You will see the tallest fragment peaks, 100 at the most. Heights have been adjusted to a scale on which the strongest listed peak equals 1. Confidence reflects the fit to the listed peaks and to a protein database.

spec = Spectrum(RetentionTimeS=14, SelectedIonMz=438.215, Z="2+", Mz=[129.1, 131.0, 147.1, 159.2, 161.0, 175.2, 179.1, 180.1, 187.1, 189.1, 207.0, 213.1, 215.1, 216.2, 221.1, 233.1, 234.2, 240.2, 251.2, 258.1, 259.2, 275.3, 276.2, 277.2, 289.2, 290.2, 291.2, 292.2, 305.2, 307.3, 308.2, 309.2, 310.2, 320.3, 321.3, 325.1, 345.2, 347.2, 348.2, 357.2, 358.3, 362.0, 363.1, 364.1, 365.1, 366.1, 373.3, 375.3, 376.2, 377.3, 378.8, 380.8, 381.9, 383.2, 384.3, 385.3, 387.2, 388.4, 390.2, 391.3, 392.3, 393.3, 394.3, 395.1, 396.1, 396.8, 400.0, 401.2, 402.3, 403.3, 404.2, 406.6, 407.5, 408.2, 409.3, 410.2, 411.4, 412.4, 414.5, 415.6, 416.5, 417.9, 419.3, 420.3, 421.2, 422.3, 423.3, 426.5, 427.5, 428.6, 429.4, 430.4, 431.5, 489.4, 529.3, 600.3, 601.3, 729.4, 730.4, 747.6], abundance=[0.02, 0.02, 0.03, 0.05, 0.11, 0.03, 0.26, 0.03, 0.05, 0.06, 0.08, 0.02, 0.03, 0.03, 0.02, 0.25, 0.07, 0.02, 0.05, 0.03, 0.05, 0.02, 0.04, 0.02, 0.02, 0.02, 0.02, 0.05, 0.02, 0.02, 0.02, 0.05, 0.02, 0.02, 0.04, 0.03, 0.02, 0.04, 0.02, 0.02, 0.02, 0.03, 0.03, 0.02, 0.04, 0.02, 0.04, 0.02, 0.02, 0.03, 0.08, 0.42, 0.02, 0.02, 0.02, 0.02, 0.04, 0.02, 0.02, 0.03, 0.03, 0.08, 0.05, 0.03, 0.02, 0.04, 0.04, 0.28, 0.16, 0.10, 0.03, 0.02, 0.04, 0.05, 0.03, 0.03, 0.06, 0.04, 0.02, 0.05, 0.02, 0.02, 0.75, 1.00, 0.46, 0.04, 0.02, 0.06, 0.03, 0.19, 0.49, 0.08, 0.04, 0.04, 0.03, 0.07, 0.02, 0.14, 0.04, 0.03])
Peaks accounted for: 147.1 y1; 276.2 y2; 347.2 y3; 373.3 a3; 380.8 y6^2; 384.3 b3-NH3; 401.2 b3; 429.4 parent-H2O^2; 529.3 b4; 600.3 b5; 601.3 b5 M+1; 729.4 b6; 730.4 b6 M+1
Candidate peptides:
1. DREQAEK [0.80]
2. DRDNVEK [0.10]
Another sequence also explains some of the peaks.
Precursor neutral mass: 874.415 Da

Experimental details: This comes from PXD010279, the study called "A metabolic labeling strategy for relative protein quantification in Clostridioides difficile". The specimen is from Clostridioides difficile 630. Recorded for this sample: strain: 630Δerm; material: cells; extract: cytosolic protein fraction; medium: brain heart infusion (BHI) complex medium; time: late exponential phase; internal standard: 15N-labelled cells grown on 15N-CDCM. Enzyme: trypsin. For these measurements the instrument was LTQ Orbitrap Velos and fragmentation was done by CID. Low-resolution MS/MS; allow 0.5 m/z on fragment masses.